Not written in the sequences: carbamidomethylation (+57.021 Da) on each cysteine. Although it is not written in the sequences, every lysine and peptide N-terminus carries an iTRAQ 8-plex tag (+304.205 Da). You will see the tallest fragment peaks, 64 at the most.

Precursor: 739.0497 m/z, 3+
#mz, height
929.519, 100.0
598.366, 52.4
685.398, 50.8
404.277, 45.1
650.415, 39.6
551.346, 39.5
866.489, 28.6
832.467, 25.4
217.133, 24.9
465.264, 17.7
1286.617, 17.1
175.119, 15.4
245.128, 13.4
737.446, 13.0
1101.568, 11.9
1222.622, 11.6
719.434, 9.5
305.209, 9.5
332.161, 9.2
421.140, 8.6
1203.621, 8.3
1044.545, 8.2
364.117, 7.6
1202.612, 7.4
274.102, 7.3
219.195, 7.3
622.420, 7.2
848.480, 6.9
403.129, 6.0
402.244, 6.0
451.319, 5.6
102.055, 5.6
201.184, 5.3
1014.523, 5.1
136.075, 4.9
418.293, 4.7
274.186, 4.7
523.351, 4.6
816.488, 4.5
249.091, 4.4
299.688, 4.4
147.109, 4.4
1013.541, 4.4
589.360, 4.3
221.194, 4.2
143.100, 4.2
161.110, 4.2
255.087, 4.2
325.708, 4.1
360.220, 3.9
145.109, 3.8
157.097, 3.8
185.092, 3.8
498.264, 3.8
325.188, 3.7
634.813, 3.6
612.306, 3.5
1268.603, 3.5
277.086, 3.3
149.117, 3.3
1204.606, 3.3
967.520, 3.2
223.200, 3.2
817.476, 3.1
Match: VFVSEM[Oxidation]TGDPFSPVQVR, probability 0.99
PTMs: oxidation on M6
Elemental formula: C92[13C]7H155N24[15N]O30S
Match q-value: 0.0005
Fragment assignments: E immonium 102.055, internal SP-28 157.097, y1 175.119, internal SP 185.092, internal PF-28 217.133, internal PF 245.128, internal M[Oxidation]T 249.091, internal TGD 274.102, y2 274.186, internal EM[Oxidation] 277.086, y5(2+) 299.688, internal PVQ 325.188, internal PFS 332.161, internal SEM[Oxidation] 364.117, y3 402.244, b1 404.277, internal M[Oxidation]TGD 421.140, y8(2+) 465.264, a2 523.351, b2 551.346, y5 598.366, a3 622.420, b3 650.415, y6 685.398, b4-18 719.434, b4 737.446, y7 832.467, b5-18 848.480, b5 866.489, y8 929.519, b6 1013.541, y9 1044.545, y10 1101.568, y11 1202.612, y11 isotope 1203.621, b9-64 1222.622, b9-18 1268.603, b9 1286.617

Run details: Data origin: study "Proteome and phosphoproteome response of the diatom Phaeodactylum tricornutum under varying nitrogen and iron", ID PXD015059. The biological material was derived from Phaeodactylum tricornutum. Recorded for this sample: material: cells. The sample was digested using trypsin. The peptides were measured on LTQ Orbitrap Velos.